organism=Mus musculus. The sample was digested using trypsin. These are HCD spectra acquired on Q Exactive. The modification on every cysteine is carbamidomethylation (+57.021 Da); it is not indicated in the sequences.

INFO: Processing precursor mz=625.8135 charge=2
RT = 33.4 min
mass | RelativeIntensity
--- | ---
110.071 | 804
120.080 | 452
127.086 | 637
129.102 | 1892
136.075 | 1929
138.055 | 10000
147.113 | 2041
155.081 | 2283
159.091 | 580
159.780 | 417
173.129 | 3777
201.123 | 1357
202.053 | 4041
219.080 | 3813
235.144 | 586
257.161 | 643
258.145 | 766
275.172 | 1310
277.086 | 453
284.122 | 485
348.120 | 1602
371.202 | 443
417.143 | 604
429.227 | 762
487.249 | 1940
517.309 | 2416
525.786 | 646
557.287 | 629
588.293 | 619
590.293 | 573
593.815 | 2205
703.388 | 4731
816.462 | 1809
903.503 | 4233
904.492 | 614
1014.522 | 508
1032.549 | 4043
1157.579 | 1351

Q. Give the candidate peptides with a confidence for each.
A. AM[+15.9949]ESIWK[+114.0429]QK
Reliability: high, 99%

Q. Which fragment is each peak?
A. 703.388 -> y4, 903.503 -> y6, 1032.549 -> y7, 219.080 -> b2, 173.129 -> int. SI-CO, 517.309 -> y3, 155.081 -> b2-CH4SO, 593.815 -> parent-CH4SO^2, 147.113 -> y1, 129.102 -> y1-H2O, 816.462 -> y5, 348.120 -> b3, 201.123 -> int. SI, 275.172 -> y2, 258.145 -> y2-NH3, 429.227 -> int. WK[+114.0429], 257.161 -> y2-H2O, 417.143 -> b4-H2O, 159.091 -> W immonium, 590.293 -> y8^2, 284.122 -> b3-CH4SO, 277.086 -> int. M[+15.9949]E, 371.202 -> int. K[+114.0429]Q

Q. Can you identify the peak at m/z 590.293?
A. The peak at m/z 590.293 is the ion y8^2, which here means the last 8 residues (MESIWKQK), charge 2+.

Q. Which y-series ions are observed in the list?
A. y1, y2, y3, y4, y5, y6, y7 and y8.